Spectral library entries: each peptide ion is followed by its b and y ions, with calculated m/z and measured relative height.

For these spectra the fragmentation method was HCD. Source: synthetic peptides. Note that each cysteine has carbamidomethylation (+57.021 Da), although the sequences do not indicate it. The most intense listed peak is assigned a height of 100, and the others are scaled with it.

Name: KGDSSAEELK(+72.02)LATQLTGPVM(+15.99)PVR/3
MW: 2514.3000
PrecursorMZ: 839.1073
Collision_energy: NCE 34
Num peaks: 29
175.119 38 y1
186.124 7 b2
301.151 12 b3
357.702 19 y6++
371.240 43 y3
386.213 10 y7++
518.276 18 y4
546.252 9 b6
559.272 32 b10++
615.814 11 b11++
617.344 6 y5
651.333 11 b12++
675.294 15 b7
701.857 8 b13++
714.397 44 y6
771.418 80 y7
804.337 27 b8
822.428 7 b15++
872.466 88 y8
917.421 57 b9
985.535 37 y17++
985.550 37 y9
1113.609 9 y10
1117.537 100 b10
1121.567 26 b21++
1214.656 11 y11
1230.621 31 b11
1301.658 20 b12
1402.706 7 b13

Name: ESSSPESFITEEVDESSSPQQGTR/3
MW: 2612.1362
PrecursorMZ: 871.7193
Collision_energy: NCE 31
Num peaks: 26
175.119 60 y1
217.082 43 b2
276.167 9 y2
333.188 15 y3
343.683 15 y6++
430.715 6 y8++
461.247 18 y4
488.199 9 b5
589.305 8 y5
617.241 5 b6
686.358 100 y6
704.273 13 b7
773.390 63 y7
851.342 2 b8
860.422 40 y8
947.454 54 y9
964.426 4 b9
1063.480 1 y19++
1076.497 13 y10
1112.006 1 y20++
1155.522 1 y21++
1191.524 18 y11
1194.516 5 b11
1323.559 1 b12
1419.635 4 y13
1649.725 1 y15

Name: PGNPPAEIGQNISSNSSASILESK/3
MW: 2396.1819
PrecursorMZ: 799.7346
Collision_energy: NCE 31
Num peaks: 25
147.113 57 y1
234.145 85 y2
269.124 64 b3
366.177 15 b4
476.271 60 y4
534.267 28 b6
589.356 8 y5
605.302 28 y12++
663.310 97 b7
676.388 40 y6
747.425 9 y7
776.394 100 b8
833.415 5 b9
834.457 18 y8
867.947 10 y17++
921.489 54 y9
961.474 10 b10
1016.513 7 y20++
1035.532 34 y10
1075.517 94 b11
1122.564 30 y11
1188.601 52 b12
1209.596 67 y12
1275.633 18 b13
1322.680 5 y13

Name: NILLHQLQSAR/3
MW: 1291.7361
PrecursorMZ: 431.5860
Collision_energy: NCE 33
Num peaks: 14
175.119 45 y1
228.134 15 b2
246.156 10 y2
287.669 4 y5++
333.188 28 y3
341.218 6 b3
420.228 71 y7++
461.247 43 y4
476.770 20 y8++
533.312 12 y9++
574.331 69 y5
702.389 100 y6
839.448 31 y7
952.532 3 y8

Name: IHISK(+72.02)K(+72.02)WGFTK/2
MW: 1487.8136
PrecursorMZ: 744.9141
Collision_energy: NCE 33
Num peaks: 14
147.113 14 y1
248.160 12 y2
251.150 100 b2
364.234 28 b3
395.229 4 y3
452.250 16 y4
638.330 29 y5
688.372 37 y10++
838.446 13 y6
851.499 6 b6
1038.562 11 y7
1094.599 7 b8
1125.594 56 y8
1238.678 57 y9

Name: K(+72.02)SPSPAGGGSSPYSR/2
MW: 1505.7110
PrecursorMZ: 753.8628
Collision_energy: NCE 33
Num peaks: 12
175.119 14 y1
288.155 1 b2
425.214 1 y3
609.299 19 y5
610.289 2 y13++
623.291 1 b13++
696.331 3 y6
754.373 19 b8
811.394 27 b9
898.427 100 b10
1219.570 1 y13
1332.607 1 b14

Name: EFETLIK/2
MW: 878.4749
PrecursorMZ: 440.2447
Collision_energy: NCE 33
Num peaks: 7
147.113 100 y1
260.197 72 y2
277.118 8 b2
373.281 28 y3
474.329 57 y4
603.371 51 y5
750.440 5 y6